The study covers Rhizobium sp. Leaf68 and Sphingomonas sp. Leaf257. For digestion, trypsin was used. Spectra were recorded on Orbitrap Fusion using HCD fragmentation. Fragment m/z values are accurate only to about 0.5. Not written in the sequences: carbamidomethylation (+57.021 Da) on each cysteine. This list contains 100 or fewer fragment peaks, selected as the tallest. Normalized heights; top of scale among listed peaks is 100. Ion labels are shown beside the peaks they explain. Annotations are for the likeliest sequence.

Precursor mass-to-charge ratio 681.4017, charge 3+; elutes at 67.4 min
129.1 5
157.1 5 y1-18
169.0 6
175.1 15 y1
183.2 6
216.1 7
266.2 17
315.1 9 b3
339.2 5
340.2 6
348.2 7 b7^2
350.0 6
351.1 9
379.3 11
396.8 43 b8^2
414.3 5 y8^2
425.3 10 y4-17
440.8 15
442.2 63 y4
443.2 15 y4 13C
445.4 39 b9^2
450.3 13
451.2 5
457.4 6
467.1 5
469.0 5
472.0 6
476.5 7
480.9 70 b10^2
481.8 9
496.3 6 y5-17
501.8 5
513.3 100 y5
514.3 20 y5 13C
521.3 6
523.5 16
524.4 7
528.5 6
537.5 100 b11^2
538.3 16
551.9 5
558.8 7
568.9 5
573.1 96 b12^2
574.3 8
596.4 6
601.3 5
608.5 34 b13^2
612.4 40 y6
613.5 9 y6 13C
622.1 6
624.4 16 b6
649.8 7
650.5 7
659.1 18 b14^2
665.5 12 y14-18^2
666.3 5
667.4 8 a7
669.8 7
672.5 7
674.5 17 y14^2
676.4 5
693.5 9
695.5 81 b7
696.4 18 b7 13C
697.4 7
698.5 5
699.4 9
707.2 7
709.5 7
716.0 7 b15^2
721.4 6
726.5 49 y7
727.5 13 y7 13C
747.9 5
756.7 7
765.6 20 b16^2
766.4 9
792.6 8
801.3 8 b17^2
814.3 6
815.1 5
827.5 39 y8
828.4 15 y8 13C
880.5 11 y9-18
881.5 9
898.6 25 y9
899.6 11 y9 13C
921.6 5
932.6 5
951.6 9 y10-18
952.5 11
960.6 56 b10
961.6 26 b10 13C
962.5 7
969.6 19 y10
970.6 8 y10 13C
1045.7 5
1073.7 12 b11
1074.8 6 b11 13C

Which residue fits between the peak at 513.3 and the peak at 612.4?
With a residue mass of 99.1, valine (V) matches the gap of 99.1.

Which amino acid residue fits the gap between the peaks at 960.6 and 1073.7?
The residue matching the gap of 113.1 is leucine or isoleucine (L/I), residue mass 113.1.

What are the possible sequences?
TGRPLVAPPAIAATNVAPAVR
Estimated probability: 0.99

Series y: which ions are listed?
y1, y4, y5, y6, y7, y8, y9, y10 and y14.

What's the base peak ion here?
m/z 513.3 is assigned as y5, that is, the last 5 residues (APAVR), charge 1+.

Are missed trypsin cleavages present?
No missed cleavages.